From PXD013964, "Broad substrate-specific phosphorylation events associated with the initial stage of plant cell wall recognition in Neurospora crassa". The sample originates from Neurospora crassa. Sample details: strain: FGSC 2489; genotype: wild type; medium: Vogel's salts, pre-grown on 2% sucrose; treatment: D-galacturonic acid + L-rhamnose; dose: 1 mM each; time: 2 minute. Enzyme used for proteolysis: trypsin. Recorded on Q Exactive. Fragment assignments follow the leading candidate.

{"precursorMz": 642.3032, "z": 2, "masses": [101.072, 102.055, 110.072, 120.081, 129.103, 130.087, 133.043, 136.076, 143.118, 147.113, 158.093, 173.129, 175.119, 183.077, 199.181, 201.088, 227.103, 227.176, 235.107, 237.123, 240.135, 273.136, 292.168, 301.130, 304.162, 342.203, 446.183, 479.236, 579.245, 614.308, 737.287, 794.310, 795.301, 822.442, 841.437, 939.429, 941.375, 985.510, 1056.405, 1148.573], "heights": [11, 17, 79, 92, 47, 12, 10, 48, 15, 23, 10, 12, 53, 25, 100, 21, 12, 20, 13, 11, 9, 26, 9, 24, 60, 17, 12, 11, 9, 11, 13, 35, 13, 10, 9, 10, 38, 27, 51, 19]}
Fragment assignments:
imm(E) 102.055
imm(F) 120.081
imm(C(cam)) 133.043
y1-17 158.093
y1 175.119
y5 579.245
y9 939.429
Rank 1: IAC(+57.02)GGFVMSEGR 60%; else SSTDSTASTRNR via the M+1 peak 5%
Different peptides fit this precursor.
Observed mass: 1282.592 Da